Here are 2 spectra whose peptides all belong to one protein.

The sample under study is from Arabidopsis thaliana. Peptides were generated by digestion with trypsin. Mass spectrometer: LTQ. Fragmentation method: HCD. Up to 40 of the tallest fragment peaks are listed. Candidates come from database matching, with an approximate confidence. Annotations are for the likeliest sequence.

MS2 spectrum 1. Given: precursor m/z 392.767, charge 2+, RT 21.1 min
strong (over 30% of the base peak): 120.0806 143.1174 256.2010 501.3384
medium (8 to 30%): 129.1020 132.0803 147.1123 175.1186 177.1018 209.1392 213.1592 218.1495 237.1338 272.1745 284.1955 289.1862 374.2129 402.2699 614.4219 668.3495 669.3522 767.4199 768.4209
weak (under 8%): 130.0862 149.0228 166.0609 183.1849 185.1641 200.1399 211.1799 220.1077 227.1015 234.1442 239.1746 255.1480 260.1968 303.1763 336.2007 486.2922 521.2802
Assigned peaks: 147.1123 y1 +K; 218.1495 y2 +A; 289.1862 y3 +A; 402.2699 y4 +L; 501.3384 y5 +V; 614.4219 y6 +L; 284.1955 b2 +[Carbamidomethyl]-LL; 129.1020 y1-H2O; 130.0862 y1-NH3; 200.1399 y2-H2O; 143.1174 a1; 256.2010 a2; 185.1641 internal LV-CO; 213.1592 internal LV
Candidates:
1) [Carbamidomethyl]-LLVLAAK, 85%
2) anything else, 15%

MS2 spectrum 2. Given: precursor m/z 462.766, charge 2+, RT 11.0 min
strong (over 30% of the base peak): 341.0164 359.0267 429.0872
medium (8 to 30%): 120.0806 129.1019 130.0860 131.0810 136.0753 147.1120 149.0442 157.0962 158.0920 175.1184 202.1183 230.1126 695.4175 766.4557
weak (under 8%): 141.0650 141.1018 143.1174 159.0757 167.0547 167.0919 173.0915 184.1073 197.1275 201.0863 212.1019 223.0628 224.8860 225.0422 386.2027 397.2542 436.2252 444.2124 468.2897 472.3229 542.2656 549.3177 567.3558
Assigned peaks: 147.1120 y1 +K; 397.2542 y3 +HL; 468.2897 y4 +A; 567.3558 y5 +V; 695.4175 y7 +GA; 766.4557 y8 +A; 159.0757 b1 +[Carbamidomethyl]-T; 230.1126 b2 +A; 129.1019 y1-H2O; 130.0860 y1-NH3; 212.1019 b2-H2O; 131.0810 a1; 202.1183 a2
Candidates:
1) [Carbamidomethyl]-TAGAVAHLK, 85%
2) anything else, 15%

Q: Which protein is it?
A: T-complex protein 1 subunit theta (CCT8, Q94K05).

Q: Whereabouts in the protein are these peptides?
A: LLVLAAK (85-91), TAGAVAHLK (330-338).

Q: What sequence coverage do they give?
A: They cover 3% of the protein, 16 of its 549 residues.